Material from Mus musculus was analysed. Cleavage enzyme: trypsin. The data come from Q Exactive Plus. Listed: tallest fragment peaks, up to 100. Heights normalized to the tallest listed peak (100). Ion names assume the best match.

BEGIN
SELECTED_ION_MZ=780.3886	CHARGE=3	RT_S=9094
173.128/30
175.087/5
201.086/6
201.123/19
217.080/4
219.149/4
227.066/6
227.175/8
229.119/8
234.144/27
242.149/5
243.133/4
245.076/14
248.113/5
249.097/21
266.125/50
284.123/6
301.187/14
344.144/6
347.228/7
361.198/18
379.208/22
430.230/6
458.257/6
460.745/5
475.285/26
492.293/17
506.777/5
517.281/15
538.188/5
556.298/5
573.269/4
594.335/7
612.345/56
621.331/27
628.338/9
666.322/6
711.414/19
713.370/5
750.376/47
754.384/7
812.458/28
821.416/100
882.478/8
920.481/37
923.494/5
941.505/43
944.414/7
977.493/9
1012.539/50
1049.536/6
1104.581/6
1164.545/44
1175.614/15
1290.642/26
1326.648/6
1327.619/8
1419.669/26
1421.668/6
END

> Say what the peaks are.
mz,ion
234.144,y2 +SK
347.228,y3 +L
475.285,y4 +Q
612.345,y5 +H
711.414,y6 +V
812.458,y7 +T
941.505,y8 +E
1012.539,y9 +A
506.777,y9++
1175.614,y10 +Y
1290.642,y11 +D
1419.669,y12 +E
266.125,b2 +HQ
379.208,b3 +I
492.293,b4 +L
621.331,b5 +E
750.376,b6 +Q[Deamidated]
821.416,b7 +A
920.481,b8 +V
460.745,b8++
1049.536,b9 +E
1164.545,b10 +D
1327.619,b11 +Y
458.257,y4-NH3
594.335,y5-H2O
923.494,y8-H2O
248.113,b2-H2O
249.097,b2-NH3
361.198,b3-H2O
173.128,TV-CO internal
201.086,Q[Deamidated]A internal
201.123,TV internal
217.080,ED-CO internal
227.066,ED-H2O internal
227.175,IL internal
229.119,VE internal
242.149,QI internal
243.133,LE internal
245.076,ED internal
344.144,VED internal

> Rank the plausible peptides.
HQILEQ[Deamidated]AVEDYAETVHQLSK
Probability correct: 99%